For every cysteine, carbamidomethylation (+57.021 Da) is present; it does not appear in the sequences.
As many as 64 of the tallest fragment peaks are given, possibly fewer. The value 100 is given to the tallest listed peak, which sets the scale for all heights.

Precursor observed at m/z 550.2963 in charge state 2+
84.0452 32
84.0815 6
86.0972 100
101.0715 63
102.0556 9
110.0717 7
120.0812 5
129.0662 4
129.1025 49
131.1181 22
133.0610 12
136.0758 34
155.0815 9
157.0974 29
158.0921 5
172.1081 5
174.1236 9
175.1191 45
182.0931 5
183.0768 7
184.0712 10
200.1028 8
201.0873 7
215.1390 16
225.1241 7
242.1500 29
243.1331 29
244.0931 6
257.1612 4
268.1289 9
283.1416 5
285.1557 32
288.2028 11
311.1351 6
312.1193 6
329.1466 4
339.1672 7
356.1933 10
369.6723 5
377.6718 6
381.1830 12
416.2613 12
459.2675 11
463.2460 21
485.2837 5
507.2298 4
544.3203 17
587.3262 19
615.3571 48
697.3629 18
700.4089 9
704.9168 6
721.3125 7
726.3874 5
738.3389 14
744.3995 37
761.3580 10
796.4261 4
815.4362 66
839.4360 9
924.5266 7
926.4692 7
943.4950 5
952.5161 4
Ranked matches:
1. (+43.01)-LQAEAQQLR [near certain]
PTMs: carbamylation on the N-terminus | Molecular formula: C45H78N16O16 | Theoretical neutral mass: 1098.5782 Da | Intensity explained: 67% | Protein match: Hsp90 co-chaperone Cdc37 (CDC37, Q16543) | Position in protein: 84-92
Assigned peaks:
mz,ion
175.1191,y1
288.2028,y2
416.2613,y3
544.3203,y4
615.3571,y5
744.3995,y6
815.4362,y7
943.4950,y8
157.0974,b1
285.1557,b2
356.1933,b3
158.0921,y1-NH3
726.3874,y6-H2O
926.4692,y8-NH3
463.2460,y8-H2O^2
268.1289,b2-NH3
339.1672,b3-NH3
129.1025,a1
257.1612,a2
172.1081,int(QA-CO)
183.0768,int(AE-H2O)
200.1028,int(QA)
201.0873,int(AE)
242.1500,int(QL)
311.1351,int(QAE-H2O)
329.1466,int(QAE)
84.0452,immonium E-H2O
86.0972,immonium L/I
101.0715,immonium Q
102.0556,immonium E

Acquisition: Sample: Homo sapiens. Recorded for this sample: material: lung tissue; clinical group: lung squamous cell carcinoma tumor; method: label-free LC-MS/MS, Q Exactive, basic reversed-phase fractionation; fraction: bRPLC fraction 02. Proteins were digested with trypsin. Fragmented by HCD.